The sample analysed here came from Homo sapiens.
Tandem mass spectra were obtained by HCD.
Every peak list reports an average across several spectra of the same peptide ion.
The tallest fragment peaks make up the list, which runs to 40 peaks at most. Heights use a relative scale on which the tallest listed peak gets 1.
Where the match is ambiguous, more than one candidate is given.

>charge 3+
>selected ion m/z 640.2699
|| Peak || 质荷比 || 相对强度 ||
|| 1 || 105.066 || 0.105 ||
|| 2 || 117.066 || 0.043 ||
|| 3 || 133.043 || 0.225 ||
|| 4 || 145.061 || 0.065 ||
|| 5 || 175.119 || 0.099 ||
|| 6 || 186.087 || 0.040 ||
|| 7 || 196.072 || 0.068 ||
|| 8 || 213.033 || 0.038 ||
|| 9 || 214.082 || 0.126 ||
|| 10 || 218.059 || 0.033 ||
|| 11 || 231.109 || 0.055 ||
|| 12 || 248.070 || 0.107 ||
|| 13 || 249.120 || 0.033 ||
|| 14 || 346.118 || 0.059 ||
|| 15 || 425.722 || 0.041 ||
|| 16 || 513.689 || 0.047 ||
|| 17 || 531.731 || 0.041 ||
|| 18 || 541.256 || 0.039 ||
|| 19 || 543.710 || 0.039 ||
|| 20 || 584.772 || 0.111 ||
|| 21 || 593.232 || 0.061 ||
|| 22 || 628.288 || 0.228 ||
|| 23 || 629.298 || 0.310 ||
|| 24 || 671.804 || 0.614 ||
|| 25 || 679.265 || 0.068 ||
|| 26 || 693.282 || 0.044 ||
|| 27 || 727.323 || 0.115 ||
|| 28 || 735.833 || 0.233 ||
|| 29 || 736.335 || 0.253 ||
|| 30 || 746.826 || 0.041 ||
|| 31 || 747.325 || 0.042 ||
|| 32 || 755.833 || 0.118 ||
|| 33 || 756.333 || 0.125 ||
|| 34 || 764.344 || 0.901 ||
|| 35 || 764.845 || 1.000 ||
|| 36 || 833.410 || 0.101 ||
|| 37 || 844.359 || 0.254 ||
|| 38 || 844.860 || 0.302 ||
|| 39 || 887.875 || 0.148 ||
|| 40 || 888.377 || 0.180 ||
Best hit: GSSC[+57.0215]GQSSSC[+57.0215]APVYC[+57.0215]RR
Confidence in the match: 0.99
Modifications: carbamidomethylation on C4, carbamidomethylation on C10 and carbamidomethylation on C15 | Formula: C73H119N27O28S3 | Monoisotopic mass: 1917.7880 Da | Explained intensity: 85% | Order not fixed by the main ion series: G1-S2, C10-A11, P12-R16
Ions assigned:
764.845	y13^2 M+1
764.344	y13^2
671.804	y11^2
844.860	y14^2 M+1
844.359	y14^2
736.335	y12^2 M+1
735.833	y12^2
628.288	y10^2
133.043	imm. C(cam)
888.377	y15^2 M+1
887.875	y15^2
214.082	b3-18
756.333	y13-17^2 M+1
755.833	y13-17^2
727.323	y12-17^2
584.772	y9^2
248.070	internal SC[+57.0215]
833.410	y6-17
175.119	y1
145.061	b2
346.118	internal C[+57.0215]GQ
117.066	a2
425.722	y6^2
186.087	internal GQ
541.256	y8^2
218.059	internal C[+57.0215]G